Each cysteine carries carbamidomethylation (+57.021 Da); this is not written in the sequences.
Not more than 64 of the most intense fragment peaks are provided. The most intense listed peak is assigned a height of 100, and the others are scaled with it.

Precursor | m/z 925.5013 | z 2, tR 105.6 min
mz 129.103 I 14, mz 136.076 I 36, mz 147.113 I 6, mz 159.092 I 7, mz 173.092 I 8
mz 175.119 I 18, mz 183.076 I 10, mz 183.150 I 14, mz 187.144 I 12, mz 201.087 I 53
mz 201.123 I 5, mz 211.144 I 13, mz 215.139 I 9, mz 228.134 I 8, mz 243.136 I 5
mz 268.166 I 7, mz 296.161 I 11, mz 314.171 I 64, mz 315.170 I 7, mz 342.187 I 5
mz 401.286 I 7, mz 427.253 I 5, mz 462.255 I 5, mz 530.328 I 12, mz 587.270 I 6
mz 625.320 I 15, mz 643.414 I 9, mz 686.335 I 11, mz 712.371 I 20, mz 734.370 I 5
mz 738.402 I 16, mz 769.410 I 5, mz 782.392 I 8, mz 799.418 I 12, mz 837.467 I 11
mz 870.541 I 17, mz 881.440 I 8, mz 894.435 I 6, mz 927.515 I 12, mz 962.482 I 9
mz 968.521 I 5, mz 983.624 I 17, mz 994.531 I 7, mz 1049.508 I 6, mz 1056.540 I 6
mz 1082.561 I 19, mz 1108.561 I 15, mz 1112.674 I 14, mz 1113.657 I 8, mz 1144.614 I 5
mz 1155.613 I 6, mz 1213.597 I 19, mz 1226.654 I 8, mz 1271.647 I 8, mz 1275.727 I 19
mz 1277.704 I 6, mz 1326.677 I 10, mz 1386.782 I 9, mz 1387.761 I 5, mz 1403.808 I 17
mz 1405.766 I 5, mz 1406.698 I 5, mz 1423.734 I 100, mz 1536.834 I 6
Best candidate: EALLPLMNMVIYSIDK
Match confidence: almost certain, 99%
PTMs: none; Chemical formula: C84H140N18O24S2; Monoisotopic mass: 1848.9729 Da; Precursor mass error: +8.2 ppm; Cleavages seen: 12 of 15
Marked peaks: 1423.734 [y12], 314.171 [b3], 201.087 [b2], 136.076 [Y immonium], 712.371 [y12++], 1213.597 [y10], 1082.561 [y9], 738.402 [y6], 625.320 [y5], 183.150 [int LP-CO], 129.103 [y1-H2O], 211.144 [int LP], 296.161 [b3-H2O], 686.335 [int PLMNMV], 837.467 [y7], 1326.677 [y11], 183.076 [b2-H2O], 173.092 [a2], 1536.834 [y13], 587.270 [int PLMNM], 147.113 [y1], 1406.698 [y12-NH3], 968.521 [y8], 427.253 [b4], 342.187 [int PLM], 462.255 [y4], 201.123 [int SI]

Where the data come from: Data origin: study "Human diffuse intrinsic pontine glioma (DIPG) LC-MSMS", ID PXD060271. The sample comes from Homo sapiens. The protein sample was treated with trypsin for digestion. Acquired on Q Exactive HF with HCD.